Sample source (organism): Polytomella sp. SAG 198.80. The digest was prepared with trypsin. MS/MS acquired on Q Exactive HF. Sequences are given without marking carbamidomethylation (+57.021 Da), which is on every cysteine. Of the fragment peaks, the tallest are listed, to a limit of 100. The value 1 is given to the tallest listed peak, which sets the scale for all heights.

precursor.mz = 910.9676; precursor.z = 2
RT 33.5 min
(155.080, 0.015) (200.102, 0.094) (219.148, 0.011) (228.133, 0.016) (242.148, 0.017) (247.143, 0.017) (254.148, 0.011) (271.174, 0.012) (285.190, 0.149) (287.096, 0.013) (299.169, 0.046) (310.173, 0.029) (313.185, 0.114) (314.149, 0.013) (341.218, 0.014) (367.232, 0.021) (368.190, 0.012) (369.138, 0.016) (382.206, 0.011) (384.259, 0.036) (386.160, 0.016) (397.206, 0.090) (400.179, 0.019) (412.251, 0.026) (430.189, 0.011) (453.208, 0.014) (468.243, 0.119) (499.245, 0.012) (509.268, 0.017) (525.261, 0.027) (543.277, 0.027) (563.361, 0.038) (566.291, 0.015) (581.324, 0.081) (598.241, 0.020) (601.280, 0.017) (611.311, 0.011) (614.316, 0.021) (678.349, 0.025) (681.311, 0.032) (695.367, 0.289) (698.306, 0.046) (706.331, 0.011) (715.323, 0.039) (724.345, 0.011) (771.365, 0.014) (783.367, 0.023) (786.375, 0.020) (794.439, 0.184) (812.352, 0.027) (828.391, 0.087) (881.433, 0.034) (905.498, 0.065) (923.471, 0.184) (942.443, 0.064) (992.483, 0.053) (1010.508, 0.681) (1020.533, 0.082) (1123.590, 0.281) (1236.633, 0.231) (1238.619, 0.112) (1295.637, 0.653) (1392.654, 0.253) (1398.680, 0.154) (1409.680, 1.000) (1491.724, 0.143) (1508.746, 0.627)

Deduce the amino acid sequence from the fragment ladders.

Precursor m/z 910.9676, charge 2+, neutral mass 1819.921 Da.

Reading the y ions from the C-terminus, with water plus a proton (19.018) as the start:
y2 310.173: +291.155 = possibly K + Y
y3 397.206: +87.033 = S
y4 468.243: +71.037 = A
y5 581.324: +113.081 = L/I
y6 695.367: +114.043 = N
y7 794.439: +99.072 = V
y8 923.471: +129.032 = E
y9 1010.508: +87.037 = S
y10 1123.590: +113.082 = L/I
y11 1238.619: +115.029 = D
y12 1295.637: +57.018 = G
y13 1409.680: +114.043 = N
y14 1508.746: +99.066 = V
From the final y ion to the whole peptide (MH+): 312.18 = a gap, not read here

Starting from a proton (1.007), the b series reads from the N-terminus:
b ion 200.102: +199.095 = possibly A + Q
b ion 313.185: +113.083 = L/I
b ion 412.251: +99.066 = V

Putting the steps together: {199.095}LVNGDLSEVNLAS{291.155}. This is not a full sequence. Mass does not tell L from I, so L stands for either.

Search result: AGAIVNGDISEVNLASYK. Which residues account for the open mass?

199.095 Da is AGA, whose residues add up to 199.096.
291.155 Da is YK, whose residues add up to 291.158.
The peptide's calculated mass is 1819.932 Da.

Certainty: 0.99
Marked peaks: 200.102 b_3; 228.133 int NL; 242.148 int GAI; 285.190 a_4; 287.096 int NGD; 299.169 int NLA; 310.173 y_2; 313.185 b_4; 341.218 int GAIV; 384.259 a_5; 397.206 y_3; 400.179 int NGDI; 412.251 b_5; 430.189 int SEVN; 468.243 y_4; 509.268 b_6-NH3; 566.291 b_7-NH3; 581.324 y_5; 681.311 b_8-NH3; 695.367 y_6; 794.439 y_7; 881.433 b_10-NH3; 923.471 y_8; 1010.508 y_9; 1123.590 y_10; 1238.619 y_11; 1295.637 y_12; 1392.654 y_13-NH3; 1409.680 y_13; 1491.724 y_14-NH3; 1508.746 y_14